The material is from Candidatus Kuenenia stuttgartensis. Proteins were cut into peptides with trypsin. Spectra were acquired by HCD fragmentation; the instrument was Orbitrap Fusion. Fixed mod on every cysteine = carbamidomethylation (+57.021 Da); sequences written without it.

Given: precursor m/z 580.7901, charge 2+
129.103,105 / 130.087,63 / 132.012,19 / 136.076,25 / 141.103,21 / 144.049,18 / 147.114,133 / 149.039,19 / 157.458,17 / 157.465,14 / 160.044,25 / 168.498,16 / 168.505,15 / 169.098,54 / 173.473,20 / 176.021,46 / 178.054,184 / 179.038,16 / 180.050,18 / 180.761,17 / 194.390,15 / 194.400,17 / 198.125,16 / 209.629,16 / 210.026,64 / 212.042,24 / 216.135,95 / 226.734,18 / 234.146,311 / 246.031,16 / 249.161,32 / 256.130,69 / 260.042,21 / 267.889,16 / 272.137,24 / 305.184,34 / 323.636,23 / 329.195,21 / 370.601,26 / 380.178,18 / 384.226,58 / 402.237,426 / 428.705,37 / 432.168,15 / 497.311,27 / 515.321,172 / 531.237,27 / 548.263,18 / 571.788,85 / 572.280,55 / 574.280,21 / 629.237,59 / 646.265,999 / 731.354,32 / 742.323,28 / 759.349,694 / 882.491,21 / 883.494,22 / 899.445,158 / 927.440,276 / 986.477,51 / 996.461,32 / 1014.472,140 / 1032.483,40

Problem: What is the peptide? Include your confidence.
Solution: RDCVDIPASK [99%]

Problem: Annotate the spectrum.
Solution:
y1: 147.114
y2: 234.146
y3: 305.184
y4: 402.237
y5: 515.321
b2: 272.137
b3: 432.168
b4: 531.237
b5: 646.265
b5²⁺: 323.636
b6: 759.349
b6²⁺: 380.178
b7²⁺: 428.705
b8: 927.440
b9: 1014.472
y1-H2O: 129.103
y1-NH3: 130.087
y2-H2O: 216.135
y4-H2O: 384.226
y5-H2O: 497.311
y5-H2O²⁺: 249.161
b5-NH3: 629.237
b6-NH3: 742.323
b9-H2O: 996.461
a6: 731.354
a8: 899.445
a9: 986.477
parent-H2O²⁺: 571.788
parent-NH3²⁺: 572.280
internal-PA-CO: 141.103
internal-PA: 169.098
internal-PAS: 256.130

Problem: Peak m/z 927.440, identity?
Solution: m/z 927.440 is assigned as b8, that is, the first 8 residues (RDCVDIPA), charge 1+.

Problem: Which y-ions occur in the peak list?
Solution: y1, y2, y3, y4 and y5.

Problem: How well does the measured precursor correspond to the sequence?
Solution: The m/z calculates to 580.7901, so the error is +0.1 ppm.